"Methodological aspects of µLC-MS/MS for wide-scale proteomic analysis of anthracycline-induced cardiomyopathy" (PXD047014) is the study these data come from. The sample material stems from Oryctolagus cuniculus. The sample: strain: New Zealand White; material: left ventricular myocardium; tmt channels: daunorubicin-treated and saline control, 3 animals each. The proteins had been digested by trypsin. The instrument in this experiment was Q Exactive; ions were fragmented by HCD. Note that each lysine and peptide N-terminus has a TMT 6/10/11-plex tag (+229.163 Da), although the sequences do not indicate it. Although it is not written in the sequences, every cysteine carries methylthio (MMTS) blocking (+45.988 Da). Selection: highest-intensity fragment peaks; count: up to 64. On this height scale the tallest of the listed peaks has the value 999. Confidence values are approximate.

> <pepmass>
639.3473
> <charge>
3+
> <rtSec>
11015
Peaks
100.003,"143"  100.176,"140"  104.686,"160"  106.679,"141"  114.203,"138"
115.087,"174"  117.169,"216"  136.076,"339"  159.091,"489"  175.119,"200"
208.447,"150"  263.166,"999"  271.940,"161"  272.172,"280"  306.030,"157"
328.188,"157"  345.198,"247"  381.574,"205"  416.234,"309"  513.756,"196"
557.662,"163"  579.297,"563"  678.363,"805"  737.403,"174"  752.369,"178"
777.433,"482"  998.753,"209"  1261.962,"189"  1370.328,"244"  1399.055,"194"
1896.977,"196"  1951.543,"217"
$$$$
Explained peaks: 175.119 is y_1+ +R | 272.172 is y_2+ +P | 263.166 is y_4++ +PR | 513.756 is y_8++ | 345.198 is b_1+ +D | 416.234 is b_2+ +A | 579.297 is b_3+ +Y | 678.363 is b_4+ +V | 777.433 is b_5+ +V | 752.369 is y_6-NH3+ | 136.076 is imm Y | 159.091 is imm W
Likeliest peptide: DAYVVLAWDEPRPR (confident, 99%)
Modified residues: only the fixed ones
Formula: C85[13C]4H135N22[15N]O24
Calculated monoisotopic mass: 1915.0155 Da
Matched intensity: 59%
Bonds covered: 9 of 13
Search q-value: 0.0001
Protein match: Myomesin-3 (MYOM3, G1SRL1)
Species: Oryctolagus cuniculus
Measured neutral mass: 1915.020 Da
Residues the ladder does not order: A7-E10, P11-R12